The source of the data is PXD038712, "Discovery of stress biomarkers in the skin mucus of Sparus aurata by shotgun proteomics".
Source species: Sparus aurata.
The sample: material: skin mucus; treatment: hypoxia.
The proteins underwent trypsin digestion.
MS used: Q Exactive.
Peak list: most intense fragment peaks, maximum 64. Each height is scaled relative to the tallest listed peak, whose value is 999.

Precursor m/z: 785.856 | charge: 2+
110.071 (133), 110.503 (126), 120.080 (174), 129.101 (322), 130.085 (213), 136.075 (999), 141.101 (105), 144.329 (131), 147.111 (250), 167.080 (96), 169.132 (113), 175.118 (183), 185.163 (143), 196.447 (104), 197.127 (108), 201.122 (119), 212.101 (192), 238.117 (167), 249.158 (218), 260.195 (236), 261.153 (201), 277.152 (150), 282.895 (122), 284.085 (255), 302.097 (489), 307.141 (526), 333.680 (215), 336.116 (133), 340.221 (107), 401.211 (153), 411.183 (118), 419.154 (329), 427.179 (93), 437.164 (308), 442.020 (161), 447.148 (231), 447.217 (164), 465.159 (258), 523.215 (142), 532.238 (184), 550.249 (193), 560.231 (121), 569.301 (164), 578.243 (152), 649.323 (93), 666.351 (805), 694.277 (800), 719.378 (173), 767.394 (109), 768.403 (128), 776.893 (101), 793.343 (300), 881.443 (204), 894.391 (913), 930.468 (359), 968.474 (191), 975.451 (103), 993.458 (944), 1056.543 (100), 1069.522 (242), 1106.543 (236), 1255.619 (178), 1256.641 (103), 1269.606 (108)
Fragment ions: 147.11: y1 +K, 307.14: y2 +C[Carbamidomethyl], 523.22: y4 +TD, 694.28: y6 +GN, 793.34: y7 +V, 894.39: y8 +T, 993.46: y9 +V, 1106.54: y10 +I, 1269.61: y11 +Y, 302.10: b3 +EGD, 465.16: b4 +Y, 578.24: b5 +I, 129.10: y1-H2O, 130.09: y1-NH3, 975.45: y9-H2O, 284.09: b3-H2O, 447.15: b4-H2O, 560.23: b5-H2O, 437.16: a4, 550.25: a5, 201.12: int(VT), 249.16: int(YI-CO), 277.15: int(YI), 336.12: int(GDY), 136.08: immonium Y
Peptide candidates: {"EGDYIVTVGNTDC[Carbamidomethyl]K": 0.99}
PTMs: carbamidomethylation on C13 | Intensity explained: 55% | Bonds covered: 9 of 13 | Precursor neutral mass: 1569.697 Da | Stretches of unproven order: E1-D3, G9-N10, T11-D12